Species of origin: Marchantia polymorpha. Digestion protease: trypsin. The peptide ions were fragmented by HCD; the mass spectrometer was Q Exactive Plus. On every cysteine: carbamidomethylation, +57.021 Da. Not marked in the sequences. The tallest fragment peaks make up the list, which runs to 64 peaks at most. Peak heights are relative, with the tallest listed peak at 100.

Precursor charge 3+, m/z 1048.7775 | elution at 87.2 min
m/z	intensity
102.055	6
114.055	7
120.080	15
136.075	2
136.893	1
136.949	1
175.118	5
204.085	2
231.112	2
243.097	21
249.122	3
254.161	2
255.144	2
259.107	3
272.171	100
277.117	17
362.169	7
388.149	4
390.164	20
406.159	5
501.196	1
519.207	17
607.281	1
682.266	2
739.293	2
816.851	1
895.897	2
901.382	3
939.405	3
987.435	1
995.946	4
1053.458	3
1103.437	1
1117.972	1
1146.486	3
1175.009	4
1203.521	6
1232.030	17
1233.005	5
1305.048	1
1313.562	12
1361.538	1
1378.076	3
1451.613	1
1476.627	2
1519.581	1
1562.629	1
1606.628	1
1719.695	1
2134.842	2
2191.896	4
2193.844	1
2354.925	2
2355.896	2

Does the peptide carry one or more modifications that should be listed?
Yes. To report: acetylation on the N-terminus.

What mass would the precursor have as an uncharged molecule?
From (m/z − 1.00728) × 3 we get 3143.311 Da.

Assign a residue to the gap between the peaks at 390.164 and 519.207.
Between the peaks lies a gap of 129.043, matching glutamate (E), for which the residue mass is 129.043.

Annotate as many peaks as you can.
175.12: y1 +R, 272.17: y2 +P, 607.28: y5 +GYD, 901.38: y7 +YM, 1103.44: y9 +SD, 1476.63: y12 +PFE, 816.85: y13++ +R, 895.90: y15++ +GT, 939.41: y16++ +S, 995.95: y17++ +L, 1053.46: y18++ +D, 1117.97: y19++ +E, 1146.49: y20++ +G, 1175.01: y21++ +G, 1203.52: y22++ +G, 1232.03: y23++ +G, 1313.56: y24++ +Y, 1378.08: y25++ +E, 1451.61: y26++ +F, 114.06: b1 +(+42.01)-A, 243.10: b2 +E, 390.16: b3 +F, 519.21: b4 +E, 682.27: b5 +Y, 739.29: b6 +G, 254.16: y2-H2O, 255.14: y2-NH3, 1361.54: y11-H2O, 987.44: y17-NH3++, 1305.05: y24-NH3++, 501.20: b4-H2O, 362.17: a3, 249.12: EF-CO internal, 259.11: EF-H2O internal, 277.12: EF internal, 388.15: EFE-H2O internal, 406.16: EFE internal, 102.06: Imm-E, 120.08: Imm-F, 136.08: Imm-Y

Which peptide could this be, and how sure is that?
(+42.01)-AEFEYGGGGEDLSGTRPFESDYMGYDPR (prob. 0.99)

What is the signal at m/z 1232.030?
m/z 1232.030 represents y23++, namely the last 23 residues (GGGGEDLSGTRPFESDYMGYDPR), charge 2+.

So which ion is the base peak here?
Identity of m/z 272.171: y2 - the last 2 residues (PR), charge 1+.

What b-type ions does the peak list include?
b1, b2, b3, b4, b5 and b6.

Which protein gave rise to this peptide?
Clathrin light chain (AXG93_3661s1410, A0A176VMV7), residues 2 to 29.